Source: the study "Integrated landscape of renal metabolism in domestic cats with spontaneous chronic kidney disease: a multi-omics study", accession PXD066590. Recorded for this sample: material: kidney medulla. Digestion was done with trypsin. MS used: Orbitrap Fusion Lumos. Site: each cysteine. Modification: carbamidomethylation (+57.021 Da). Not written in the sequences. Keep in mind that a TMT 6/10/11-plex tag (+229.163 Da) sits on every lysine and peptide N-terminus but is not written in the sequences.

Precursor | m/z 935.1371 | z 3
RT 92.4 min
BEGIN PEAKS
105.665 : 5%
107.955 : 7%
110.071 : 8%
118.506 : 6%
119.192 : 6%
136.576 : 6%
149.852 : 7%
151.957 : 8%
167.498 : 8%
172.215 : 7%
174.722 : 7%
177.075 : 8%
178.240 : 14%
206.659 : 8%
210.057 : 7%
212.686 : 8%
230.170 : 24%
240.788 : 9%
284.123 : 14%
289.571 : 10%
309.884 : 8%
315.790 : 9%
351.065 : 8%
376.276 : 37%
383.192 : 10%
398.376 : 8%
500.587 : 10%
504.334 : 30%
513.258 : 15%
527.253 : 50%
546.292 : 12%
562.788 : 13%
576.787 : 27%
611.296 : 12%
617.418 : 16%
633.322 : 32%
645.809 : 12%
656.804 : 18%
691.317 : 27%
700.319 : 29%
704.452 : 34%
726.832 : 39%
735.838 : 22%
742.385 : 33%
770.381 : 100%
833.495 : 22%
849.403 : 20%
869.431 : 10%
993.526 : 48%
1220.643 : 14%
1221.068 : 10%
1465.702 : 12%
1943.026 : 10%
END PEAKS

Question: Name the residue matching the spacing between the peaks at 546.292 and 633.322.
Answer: A residue mass of 87.032, that of serine (S), matches the observed gap of 87.030.

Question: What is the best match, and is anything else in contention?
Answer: GQMSHPGEVCSALNLCESLQK (0.99)

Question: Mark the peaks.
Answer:
y1 +K	376.28
y2 +Q	504.33
y3 +L	617.42
y4 +S	704.45
y5 +E	833.50
y6 +C	993.53
y8 +NL	1220.64
b3 +GQM	546.29
b4 +S	633.32
b5 +H	770.38
b8^2 +PGE	527.25
b9^2 +V	576.79
b10^2 +C	656.80
b11^2 +S	700.32
b12^2 +A	735.84
b14^2 +LN	849.40
b11-18^2	691.32
b12-18^2	726.83
a5	742.39
internal PGE	284.12
internal PGEV	383.19
imm. H	110.07
tag ion	230.17